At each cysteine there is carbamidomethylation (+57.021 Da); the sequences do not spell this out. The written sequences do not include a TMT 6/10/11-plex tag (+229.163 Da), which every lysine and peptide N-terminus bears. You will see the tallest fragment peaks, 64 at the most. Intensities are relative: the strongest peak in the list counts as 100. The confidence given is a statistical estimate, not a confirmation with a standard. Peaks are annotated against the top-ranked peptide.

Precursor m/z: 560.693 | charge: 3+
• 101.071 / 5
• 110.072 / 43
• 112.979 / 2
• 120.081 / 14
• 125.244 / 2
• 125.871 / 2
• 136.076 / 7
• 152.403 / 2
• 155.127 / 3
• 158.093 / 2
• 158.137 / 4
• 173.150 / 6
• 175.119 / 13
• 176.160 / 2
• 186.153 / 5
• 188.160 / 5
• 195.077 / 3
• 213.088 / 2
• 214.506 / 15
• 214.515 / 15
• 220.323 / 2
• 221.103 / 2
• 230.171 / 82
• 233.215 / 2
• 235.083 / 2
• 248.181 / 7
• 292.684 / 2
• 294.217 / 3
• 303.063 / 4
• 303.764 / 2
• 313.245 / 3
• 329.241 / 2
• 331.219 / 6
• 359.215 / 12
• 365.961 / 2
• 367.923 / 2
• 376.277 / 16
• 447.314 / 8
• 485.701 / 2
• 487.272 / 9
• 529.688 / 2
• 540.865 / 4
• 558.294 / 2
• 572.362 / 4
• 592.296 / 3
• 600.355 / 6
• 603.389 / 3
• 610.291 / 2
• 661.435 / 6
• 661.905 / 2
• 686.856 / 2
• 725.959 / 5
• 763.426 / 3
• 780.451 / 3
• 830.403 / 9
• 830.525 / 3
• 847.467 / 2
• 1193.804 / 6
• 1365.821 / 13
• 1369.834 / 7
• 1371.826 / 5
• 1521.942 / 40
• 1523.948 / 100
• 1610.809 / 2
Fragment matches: 376.277 [y1 +K], 447.314 [y2 +A], 540.865 [y5²⁺ +YKL], 1193.804 [y6 +I], 661.435 [y7²⁺ +Q], 359.215 [b1 +E], 487.272 [b2 +Q], 600.355 [b3 +I], 763.426 [b4 +Y], 331.219 [a1], 572.362 [a3], 101.071 [Imm-Q], 136.076 [Imm-Y], 230.171 [tag ion]
Candidate sequences:
  EQIYKLAK - very strong
Elemental formula: C70[13C]12H137N14[15N]3O19
Matched intensity: 32%
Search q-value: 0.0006
Taxon: Homo sapiens
Neutral mass: 1679.057 Da

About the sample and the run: The sample was prepared from Homo sapiens. The sample: strain: iPSC line with NKX2-1 GFP and SFTPC tdTomato reporters; material: iPSC-derived alveolar epithelial type 2 cells; genotype: doxycycline-inducible KRAS G12D in AAVS1; extract: whole proteome; tmt mix: doxycycline vs vehicle. Digest: trypsin. The instrument in this experiment was Q Exactive HF-X. Processing: isotope clusters collapsed and converted to charge 1; other peaks left as measured.